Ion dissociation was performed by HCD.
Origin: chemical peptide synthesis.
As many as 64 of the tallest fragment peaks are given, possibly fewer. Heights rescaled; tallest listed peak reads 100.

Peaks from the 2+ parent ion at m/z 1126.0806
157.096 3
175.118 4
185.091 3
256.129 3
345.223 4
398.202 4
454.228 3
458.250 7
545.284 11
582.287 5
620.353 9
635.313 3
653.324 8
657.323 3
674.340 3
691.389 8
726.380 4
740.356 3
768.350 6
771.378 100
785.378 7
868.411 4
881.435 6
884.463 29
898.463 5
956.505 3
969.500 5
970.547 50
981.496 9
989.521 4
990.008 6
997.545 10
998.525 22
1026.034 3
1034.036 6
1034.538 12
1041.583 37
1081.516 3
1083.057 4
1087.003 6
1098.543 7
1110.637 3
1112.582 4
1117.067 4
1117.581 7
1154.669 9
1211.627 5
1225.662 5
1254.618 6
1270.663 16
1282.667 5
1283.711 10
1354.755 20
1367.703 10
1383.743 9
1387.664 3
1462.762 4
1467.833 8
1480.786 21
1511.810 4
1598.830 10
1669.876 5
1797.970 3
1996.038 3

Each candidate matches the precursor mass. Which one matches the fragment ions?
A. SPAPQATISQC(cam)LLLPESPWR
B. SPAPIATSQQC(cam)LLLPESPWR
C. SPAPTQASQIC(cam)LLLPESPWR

Chosen: C (SPAPTQASQIC(cam)LLLPESPWR).

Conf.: 99%
Peak annotations:
m/z 175.12: y1
m/z 458.25: y3
m/z 545.28: y4
m/z 771.38: y6
m/z 884.46: y7
m/z 997.55: y8
m/z 1110.64: y9
m/z 1270.66: y10
m/z 1383.74: y11
m/z 1511.81: y12
m/z 1598.83: y13
m/z 1669.88: y14
m/z 1996.04: y17
m/z 998.53: y17²⁺
m/z 1034.04: y18²⁺
m/z 185.09: b2
m/z 256.13: b3
m/z 454.23: b5
m/z 582.29: b6
m/z 653.32: b7
m/z 740.36: b8
m/z 868.41: b9
m/z 981.50: b10
m/z 1254.62: b12
m/z 1367.70: b13
m/z 1480.79: b14
m/z 989.52: y17-H2O²⁺
m/z 990.01: y17-NH3²⁺
m/z 635.31: b7-H2O
m/z 1462.76: b14-H2O
m/z 157.10: a2
m/z 1117.07: p-H2O²⁺
m/z 1117.58: p-NH3²⁺
m/z 398.20: int. APTQ
m/z 1034.54: y18²⁺ iso1